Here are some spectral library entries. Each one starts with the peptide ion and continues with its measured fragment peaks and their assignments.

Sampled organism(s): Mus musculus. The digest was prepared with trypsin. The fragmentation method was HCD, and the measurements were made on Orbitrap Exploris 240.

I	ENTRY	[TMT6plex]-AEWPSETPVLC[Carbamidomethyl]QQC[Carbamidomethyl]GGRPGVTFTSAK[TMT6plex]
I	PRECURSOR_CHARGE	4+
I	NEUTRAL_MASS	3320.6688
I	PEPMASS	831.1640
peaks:
616.32/999 = b3+
992.48/501 = y16++ isotope
1030.49/486 = b7+
929.44/483 = b6+
430.24/481 = b2+
1049.02/393
169.13/371 = internal PV-CO
784.40/327 = y13++ isotope
991.97/300 = y16++
912.46/276 = y15++ isotope
783.90/275 = y13++
230.17/273 = whole tag
848.43/272 = y14++ isotope
534.34/265 = y3+
197.13/255 = internal PV
1147.07/253 = y19++ isotope
635.38/243 = y4+
1012.48/232 = b7-H2O+
376.27/227 = y1+
847.93/224 = y14++
1136.63/215 = y9+
800.40/205 = b5+
588.33/180 = a3+
911.96/179 = y15++
447.31/177 = y2+
782.39/171 = b5-H2O+
704.39/153 = y12++ isotope
1226.60/146 = b9+
1048.52/145 = y17++
779.38/141
703.89/138 = y12++
883.50/135 = y6+
120.08/114 = imm F
1146.57/113 = y19++
782.45/107 = y5+
903.45/104 = y15-NH3++
901.45/102 = a6+
986.46/98
289.09/95 = internal C[Carbamidomethyl]Q
983.96/94
//
Est. probability: 99%

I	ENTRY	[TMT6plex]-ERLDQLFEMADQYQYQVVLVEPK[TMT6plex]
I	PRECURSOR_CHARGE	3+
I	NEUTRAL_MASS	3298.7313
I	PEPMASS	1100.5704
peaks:
473.32/999 = y2+
789.38/711 = b11++
228.10/470
602.36/233 = y3+
853.41/230 = b12++
913.58/218 = y6+
743.41/217 = b4+
701.43/211 = y4+
584.35/206 = y3-H2O+
1577.76/193 = b11+
630.83/182 = b8++
376.27/178 = y1+
814.51/167 = y5+
998.97/160 = b14++
732.37/157
1261.66/149
230.17/138 = whole tag
136.07/124 = imm Y
138.05/117
1705.82/114 = b12+
1066.50/100
696.35/99 = b9++
935.45/97
1260.66/91 = b8+
797.89/88
1641.26/88
2901.40/86
1462.75/86 = b10+
566.81/77
1869.89/77
1339.81/73
184.65/72
659.39/72
1097.54/72
1012.18/71
276.75/71
361.04/70
844.41/69 = b12-H2O++
1464.71/69
426.18/69
//
Est. probability: 99%

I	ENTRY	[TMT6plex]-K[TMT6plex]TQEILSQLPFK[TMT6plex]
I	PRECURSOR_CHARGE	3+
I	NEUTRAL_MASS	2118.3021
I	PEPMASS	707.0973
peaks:
620.39/999 = y3+
473.28/638 = b4++
529.83/397 = b5++
586.37/295 = b6++
376.27/270 = y1+
459.29/229
523.34/228 = y2+
629.88/226 = b7++
515.83/195
620.88/174 = b7-H2O++
230.17/169 = whole tag
638.40/164
945.56/157 = b4+
693.91/155 = b8++
733.47/141 = y4+
684.90/110 = b8-H2O++
948.55/95 = y6+
1058.64/88 = b5+
679.91/74
408.76/71 = b3++
310.70/66 = y3++
216.09/62 = internal SQ
1171.72/59 = b6+
629.39/59
572.37/52
1258.76/49 = b7+
587.42/48 = b1+
917.57/44 = a4+
1386.81/44 = b8+
394.77/42
1240.75/39 = b7-H2O+
1061.64/38 = y7+
615.89/37
217.13/36
816.52/35 = b3+
670.91/33
844.50/33 = y5-NH3+
529.33/32
1030.65/31 = a5+
861.52/27 = y5+
//
Est. probability: 99%

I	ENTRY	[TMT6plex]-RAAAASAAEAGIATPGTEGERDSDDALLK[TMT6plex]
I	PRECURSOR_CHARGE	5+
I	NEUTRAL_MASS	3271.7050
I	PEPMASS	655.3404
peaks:
578.81/999 = b11++
514.78/440 = b9++
916.45/368 = y15++
489.35/263 = y2+
550.30/263 = b10++
376.27/245 = y1+
635.35/191 = b12++
1156.61/167 = b11+
450.26/159 = b8++
670.87/109 = b13++
867.92/106 = y14++
1159.43/94
673.47/82 = y4+
414.74/71 = b7++
621.35/71
724.37/68 = y11++
230.17/58 = whole tag
500.78/57
788.49/54 = y5+
1230.46/53
602.43/52 = y3+
580.22/42
1028.55/41 = b9+
966.97/41 = y16++
839.42/40 = y13++
721.39/39 = b14++
899.51/37 = b8+
1044.41/35
1002.49/34 = y17++
173.09/33 = internal AT
569.80/33 = b11-H2O++
907.44/32 = y15-H2O++
248.18/31
1062.38/30
788.89/27 = y12++
993.48/26 = y17-H2O++
1331.51/26
400.74/26
578.31/25
155.08/25 = internal PG
//
Est. probability: 99%

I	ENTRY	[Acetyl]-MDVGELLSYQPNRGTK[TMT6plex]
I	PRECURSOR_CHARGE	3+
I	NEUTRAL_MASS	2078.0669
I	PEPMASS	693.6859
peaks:
640.34/999 = y9++
289.08/920 = b2+
174.06/857 = b1+
696.88/804 = y10++
846.45/682 = y13++
187.10/630 = internal DV-CO
388.15/589 = b3+
445.17/507 = b4+
884.50/504 = y6-NH3+
753.92/467 = y11++ isotope
753.42/461 = y11++
146.06/417 = a1+
451.27/408 = y6++
360.15/379 = a3+
596.83/379 = y8++
230.17/318 = whole tag
534.34/309 = y3+
901.53/265 = y6+
1534.78/236
187.07/222 = internal GE
300.15/215 = internal GEL
215.10/207 = internal DV
574.21/192 = b5+
272.12/190 = internal DVG
515.30/188 = y7++
1235.63/186
1122.55/183
136.07/179 = imm Y
1279.67/174 = y9+
376.27/149 = y1+
817.94/149 = y12++
223.10/145
442.75/127 = y6-NH3++
787.45/122 = y5-NH3+
286.14/117 = internal VGE
1349.72/109
1348.72/107
1238.64/103
1533.78/103
1125.56/100
//
Est. probability: 99%